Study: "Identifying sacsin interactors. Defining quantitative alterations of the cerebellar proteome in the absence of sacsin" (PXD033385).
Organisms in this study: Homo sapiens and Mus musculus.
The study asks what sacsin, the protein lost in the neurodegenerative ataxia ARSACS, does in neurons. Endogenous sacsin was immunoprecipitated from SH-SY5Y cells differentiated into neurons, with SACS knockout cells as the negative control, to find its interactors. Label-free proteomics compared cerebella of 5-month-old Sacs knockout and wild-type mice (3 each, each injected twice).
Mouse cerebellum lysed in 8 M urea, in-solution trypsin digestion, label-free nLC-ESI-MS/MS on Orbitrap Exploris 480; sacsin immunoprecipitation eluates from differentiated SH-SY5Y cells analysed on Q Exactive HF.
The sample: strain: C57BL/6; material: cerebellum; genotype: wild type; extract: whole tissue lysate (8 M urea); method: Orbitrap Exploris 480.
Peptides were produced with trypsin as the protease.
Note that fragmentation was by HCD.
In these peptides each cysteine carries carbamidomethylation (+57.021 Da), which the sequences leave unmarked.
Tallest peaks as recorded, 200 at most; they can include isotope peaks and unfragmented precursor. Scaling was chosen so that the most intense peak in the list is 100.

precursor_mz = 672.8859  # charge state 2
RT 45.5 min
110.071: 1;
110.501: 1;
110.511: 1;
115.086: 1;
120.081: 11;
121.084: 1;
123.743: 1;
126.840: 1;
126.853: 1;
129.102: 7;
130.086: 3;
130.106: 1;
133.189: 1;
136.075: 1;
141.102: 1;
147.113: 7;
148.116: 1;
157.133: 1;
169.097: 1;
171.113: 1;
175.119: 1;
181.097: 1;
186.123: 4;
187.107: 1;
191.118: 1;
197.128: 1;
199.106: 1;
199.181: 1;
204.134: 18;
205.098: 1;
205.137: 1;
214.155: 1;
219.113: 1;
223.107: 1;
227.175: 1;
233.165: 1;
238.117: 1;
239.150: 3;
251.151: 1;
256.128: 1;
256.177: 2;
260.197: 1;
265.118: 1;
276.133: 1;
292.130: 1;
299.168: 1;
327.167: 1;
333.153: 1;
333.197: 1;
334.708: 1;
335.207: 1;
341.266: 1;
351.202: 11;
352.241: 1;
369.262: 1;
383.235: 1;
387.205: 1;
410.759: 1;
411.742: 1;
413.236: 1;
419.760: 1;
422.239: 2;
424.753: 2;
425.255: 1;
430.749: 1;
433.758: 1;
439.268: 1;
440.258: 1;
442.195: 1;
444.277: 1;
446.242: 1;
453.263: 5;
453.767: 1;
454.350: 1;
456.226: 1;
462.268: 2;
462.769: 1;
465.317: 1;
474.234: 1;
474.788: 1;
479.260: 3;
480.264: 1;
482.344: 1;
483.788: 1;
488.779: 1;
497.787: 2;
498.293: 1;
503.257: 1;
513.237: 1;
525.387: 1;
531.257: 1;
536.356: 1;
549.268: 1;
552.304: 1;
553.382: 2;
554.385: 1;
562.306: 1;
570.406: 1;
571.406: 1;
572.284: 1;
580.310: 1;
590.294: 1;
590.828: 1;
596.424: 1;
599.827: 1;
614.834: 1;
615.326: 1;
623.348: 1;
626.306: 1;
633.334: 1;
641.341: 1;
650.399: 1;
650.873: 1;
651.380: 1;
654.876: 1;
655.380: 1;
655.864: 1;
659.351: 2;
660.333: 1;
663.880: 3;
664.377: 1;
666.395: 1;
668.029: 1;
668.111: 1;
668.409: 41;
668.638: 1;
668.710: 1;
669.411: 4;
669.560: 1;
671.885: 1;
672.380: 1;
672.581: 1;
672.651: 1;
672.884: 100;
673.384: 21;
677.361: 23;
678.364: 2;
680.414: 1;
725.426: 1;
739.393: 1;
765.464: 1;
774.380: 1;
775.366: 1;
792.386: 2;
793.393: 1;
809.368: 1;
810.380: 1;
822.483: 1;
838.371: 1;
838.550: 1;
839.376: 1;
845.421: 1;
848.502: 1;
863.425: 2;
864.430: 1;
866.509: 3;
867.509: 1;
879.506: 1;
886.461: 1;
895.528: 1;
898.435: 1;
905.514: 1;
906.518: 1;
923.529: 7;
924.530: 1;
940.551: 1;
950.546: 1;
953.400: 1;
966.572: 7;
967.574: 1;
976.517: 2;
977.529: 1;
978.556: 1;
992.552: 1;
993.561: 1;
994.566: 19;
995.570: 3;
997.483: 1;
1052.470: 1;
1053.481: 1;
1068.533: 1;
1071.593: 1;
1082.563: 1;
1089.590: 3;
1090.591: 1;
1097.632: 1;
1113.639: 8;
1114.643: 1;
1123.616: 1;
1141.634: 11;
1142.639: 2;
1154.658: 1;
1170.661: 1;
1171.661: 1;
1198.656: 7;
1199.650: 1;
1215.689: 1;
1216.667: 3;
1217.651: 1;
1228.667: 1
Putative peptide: VRLLADPTGAFGK - 0.99
PTMs: none
Molecular formula: C61H101N17O17
Precursor mass error: +0.8 ppm
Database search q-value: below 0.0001
Precursor neutral mass: 1343.757 Da
Identified fragments: 147.113: y(1) | 204.134: y(2) | 351.202: y(3) | 422.239: y(4) | 479.260: y(5) | 580.310: y(6) | 677.361: y(7) | 792.386: y(8) | 863.425: y(9) | 976.517: y(10) | 1089.590: y(11) | 623.348: y(12)++ | 256.177: b(2) | 369.262: b(3) | 482.344: b(4) | 553.382: b(5) | 668.409: b(6) | 334.708: b(6)++ | 765.464: b(7) | 383.235: b(7)++ | 866.509: b(8) | 433.758: b(8)++ | 923.529: b(9) | 462.268: b(9)++ | 994.566: b(10) | 497.787: b(10)++ | 1141.634: b(11) | 1198.656: b(12) | 599.827: b(12)++ | 129.102: y(1)-H2O | 130.086: y(1)-NH3 | 186.123: y(2)-H2O | 187.107: y(2)-NH3 | 659.351: y(7)-H2O | 660.333: y(7)-NH3 | 774.380: y(8)-H2O | 775.366: y(8)-NH3 | 845.421: y(9)-H2O | 1228.667: y(12)-NH3 | 614.834: y(12)-NH3++ | 239.150: b(2)-NH3 | 465.317: b(4)-NH3 | 536.356: b(5)-NH3 | 650.399: b(6)-H2O | 651.380: b(6)-NH3 | 848.502: b(8)-H2O | 424.753: b(8)-H2O++ | 905.514: b(9)-H2O | 453.263: b(9)-H2O++ | 488.779: b(10)-H2O++ | 1123.616: b(11)-H2O | 590.828: b(12)-H2O++ | 341.266: a(3) | 454.350: a(4) | 525.387: a(5) | 966.572: a(10) | 1113.639: a(11) | 1170.661: a(12) | 663.880: precursor-H2O++ | 672.884: precursor++ | 171.113: internal-PT-CO | 181.097: internal-PT-H2O | 191.118: internal-AF-CO | 199.106: internal-PT | 199.181: internal-LL-CO | 205.098: internal-FG | 219.113: internal-AF | 227.175: internal-LL | 238.117: internal-PTG-H2O | 256.128: internal-PTG | 276.133: internal-GAF | 327.167: internal-PTGA | 333.153: internal-GAFG | 413.236: internal-LLAD | 474.234: internal-PTGAF | 531.257: internal-PTGAFG | 120.081: immonium F | 121.084: immonium F M+1 | 130.106: y(1)-H2O M+1 | 148.116: y(1) M+1 | 205.137: y(2) M+1 | 425.255: b(8)-H2O++ M+1 | 453.767: b(9)-H2O++ M+1 | 462.769: b(9)++ M+1 | 480.264: y(5) M+1 | 498.293: b(10)++ M+1 | 554.385: b(5) M+1 | 664.377: precursor-H2O++ M+1 | 669.411: b(6) M+1 | 673.384: precursor++ M+1 | 678.364: y(7) M+1 | 793.393: y(8) M+1 | 864.430: y(9) M+1 | 867.509: b(8) M+1 | 906.518: b(9)-H2O M+1 | 924.530: b(9) M+1 | 967.574: a(10) M+1 | 995.570: b(10) M+1 | 1090.591: y(11) M+1 | 1114.643: a(11) M+1 | 1142.639: b(11) M+1 | 1171.661: a(12) M+1 | 1199.650: b(12) M+1